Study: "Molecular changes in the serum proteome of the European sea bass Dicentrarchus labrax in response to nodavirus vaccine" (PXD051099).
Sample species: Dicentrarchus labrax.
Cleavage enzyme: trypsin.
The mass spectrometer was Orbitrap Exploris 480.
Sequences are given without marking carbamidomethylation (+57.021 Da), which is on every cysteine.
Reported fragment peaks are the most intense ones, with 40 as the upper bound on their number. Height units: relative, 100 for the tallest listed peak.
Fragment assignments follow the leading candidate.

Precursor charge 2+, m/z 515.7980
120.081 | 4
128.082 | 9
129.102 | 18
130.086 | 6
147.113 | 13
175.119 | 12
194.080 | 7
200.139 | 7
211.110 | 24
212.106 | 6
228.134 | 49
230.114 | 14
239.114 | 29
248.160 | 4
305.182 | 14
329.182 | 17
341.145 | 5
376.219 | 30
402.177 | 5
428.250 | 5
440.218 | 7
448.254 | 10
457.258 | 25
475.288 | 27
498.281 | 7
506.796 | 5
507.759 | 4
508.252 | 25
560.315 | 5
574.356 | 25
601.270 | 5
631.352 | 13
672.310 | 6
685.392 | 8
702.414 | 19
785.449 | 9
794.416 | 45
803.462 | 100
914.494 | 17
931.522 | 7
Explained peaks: [(129.102, "y1-H2O"), (130.086, "y1-NH3"), (147.113, "y1"), (200.139, "a2"), (211.110, "b2-NH3"), (228.134, "b2"), (230.114, "QT internal"), (248.160, "y2"), (305.182, "y3"), (329.182, "b3"), (376.219, "y4"), (428.250, "TQVV internal"), (440.218, "b4-NH3"), (457.258, "y9-H2O++"), (475.288, "y5"), (506.796, "precursor-H2O++"), (574.356, "y6"), (685.392, "y7-NH3"), (702.414, "y7"), (785.449, "y8-H2O"), (803.462, "y8"), (914.494, "y9-NH3"), (931.522, "y9")]
Leading candidate: VQTQVVAGTK (99%)
PTMs: none
Elemental formula: C44H79N13O15
Share of listed intensity explained: 69%
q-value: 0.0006
Order not fixed by the main ion series: none